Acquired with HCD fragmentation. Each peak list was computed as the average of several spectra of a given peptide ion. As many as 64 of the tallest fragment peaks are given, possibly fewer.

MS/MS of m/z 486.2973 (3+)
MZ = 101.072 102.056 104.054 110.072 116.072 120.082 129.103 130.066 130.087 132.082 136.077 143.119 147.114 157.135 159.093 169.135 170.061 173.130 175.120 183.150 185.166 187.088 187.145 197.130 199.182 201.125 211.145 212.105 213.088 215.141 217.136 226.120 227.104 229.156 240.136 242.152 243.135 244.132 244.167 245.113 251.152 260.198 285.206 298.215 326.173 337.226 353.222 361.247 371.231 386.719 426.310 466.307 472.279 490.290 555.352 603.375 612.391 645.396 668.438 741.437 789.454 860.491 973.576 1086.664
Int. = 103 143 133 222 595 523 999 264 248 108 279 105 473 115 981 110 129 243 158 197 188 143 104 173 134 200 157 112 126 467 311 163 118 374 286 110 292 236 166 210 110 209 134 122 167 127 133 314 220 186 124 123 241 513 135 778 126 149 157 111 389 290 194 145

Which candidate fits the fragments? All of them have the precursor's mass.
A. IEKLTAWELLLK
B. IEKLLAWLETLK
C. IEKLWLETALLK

Candidate B. Per candidate, the matched b and y ions number 7 for A, 12 for B and 7 for C.

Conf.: 99%
Assignments: 102.056 is immonium E; 129.103 is y1-H2O; 130.087 is y1-NH3; 147.114 is y1; 159.093 is immonium W; 215.141 is a2; 243.135 is b2; 260.198 is y2; 298.215 is int(LLA); 353.222 is b3-H2O; 361.247 is y3; 371.231 is b3; 386.719 is y6-NH3 2+; 426.310 is int(KLLA); 466.307 is b4-H2O; 472.279 is y4-H2O; 490.290 is y4; 603.375 is y5; 668.438 is b6; 789.454 is y6; 860.491 is y7; 973.576 is y8; 1086.664 is y9